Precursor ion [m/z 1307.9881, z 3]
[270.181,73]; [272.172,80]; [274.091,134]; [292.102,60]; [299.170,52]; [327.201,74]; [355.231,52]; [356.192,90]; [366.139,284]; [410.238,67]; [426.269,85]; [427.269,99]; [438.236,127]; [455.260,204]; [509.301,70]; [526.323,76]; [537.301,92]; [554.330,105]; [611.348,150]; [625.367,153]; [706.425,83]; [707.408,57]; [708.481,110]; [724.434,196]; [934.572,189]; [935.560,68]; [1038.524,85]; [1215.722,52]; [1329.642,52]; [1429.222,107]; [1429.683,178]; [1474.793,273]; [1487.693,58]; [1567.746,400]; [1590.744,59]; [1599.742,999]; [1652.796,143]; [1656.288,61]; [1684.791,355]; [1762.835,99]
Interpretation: VVAQGVGIPEDSIFTM[+15.9949]ADRGEC[+57.0215]VPGEQEPEPILIPR [0.90]
Modifications: oxidation on M16 and carbamidomethylation on C22; Chemical formula: C170H273N45O57S2; Precursor error: +3.5 ppm; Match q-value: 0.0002; Protein: Protein AMBP (AMBP, P02760); Location: 167-202; Order not shown by the fragments: V1-A3, P9-D11, S12-D18, R19-V23, P24-E28, P29-E30, P35-R36
Labelled peaks:
b3 270.181
y2 272.172
int(VAQ) 299.170
int(GVGI) 327.201
int(VAQG) 356.192
a5 427.269
b5-NH3 438.236
b5 455.260
b6-NH3 537.301
b6 554.330
b7 611.348
b8-H2O 706.425
b8-NH3 707.408
y6 708.481
b8 724.434
y8 934.572
y18^2 1038.524
y25^2 1429.222
y13 1474.793
y28-H2O^2 1590.744
y28^2 1599.742
b31^2 1656.288
y30^2 1684.791
y32^2 1762.835

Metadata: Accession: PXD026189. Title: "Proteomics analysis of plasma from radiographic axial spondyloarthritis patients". The sample originates from Homo sapiens. The sample: material: depleted plasma; time: baseline; treatment: none (pre-treatment); clinical group: axial spondyloarthritis, non-responder. Protein digestion was performed with trypsin. Acquisition was done on Q Exactive HF.